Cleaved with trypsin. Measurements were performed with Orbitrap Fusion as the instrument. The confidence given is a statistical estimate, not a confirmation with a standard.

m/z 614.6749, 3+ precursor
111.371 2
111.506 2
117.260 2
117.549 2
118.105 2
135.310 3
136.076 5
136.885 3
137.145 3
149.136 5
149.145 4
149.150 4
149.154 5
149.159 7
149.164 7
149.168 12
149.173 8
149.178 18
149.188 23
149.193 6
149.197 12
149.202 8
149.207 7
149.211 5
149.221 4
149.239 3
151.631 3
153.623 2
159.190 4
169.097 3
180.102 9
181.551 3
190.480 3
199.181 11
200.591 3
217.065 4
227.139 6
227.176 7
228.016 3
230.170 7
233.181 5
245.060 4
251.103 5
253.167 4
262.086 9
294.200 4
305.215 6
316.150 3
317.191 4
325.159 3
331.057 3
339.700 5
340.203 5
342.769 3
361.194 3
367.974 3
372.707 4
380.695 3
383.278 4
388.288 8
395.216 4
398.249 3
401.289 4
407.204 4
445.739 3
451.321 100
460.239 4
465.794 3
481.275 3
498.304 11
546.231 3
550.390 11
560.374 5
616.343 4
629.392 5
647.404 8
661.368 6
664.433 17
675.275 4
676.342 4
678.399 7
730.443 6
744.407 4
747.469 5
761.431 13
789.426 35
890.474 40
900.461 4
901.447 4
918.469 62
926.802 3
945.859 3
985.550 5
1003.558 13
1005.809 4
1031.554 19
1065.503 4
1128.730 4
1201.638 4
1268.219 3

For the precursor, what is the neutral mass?
It is 1841.003 Da, since (m/z − 1.00728) × 3 gives that value.

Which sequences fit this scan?
LLRDYQELM(ox)NVK(tmtpro) (confidence 99%)

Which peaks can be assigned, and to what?
136.076	imm(Y)
199.181	a2
227.176	b2
262.086	int M(ox)N
305.215	whole tag
383.278	b3
395.216	b6(2+)
451.321	y1
481.275	b4-NH3
498.304	b4
550.390	y2
647.404	y3-NH3
661.368	b5
664.433	y3
747.469	y4-CH4SO
761.431	a6
789.426	b6
890.474	a7
900.461	b7-H2O
901.447	b7-NH3
918.469	b7
1003.558	a8
1031.554	b8

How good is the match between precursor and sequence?
Against the calculated m/z of 614.6753, the error is -0.7 ppm.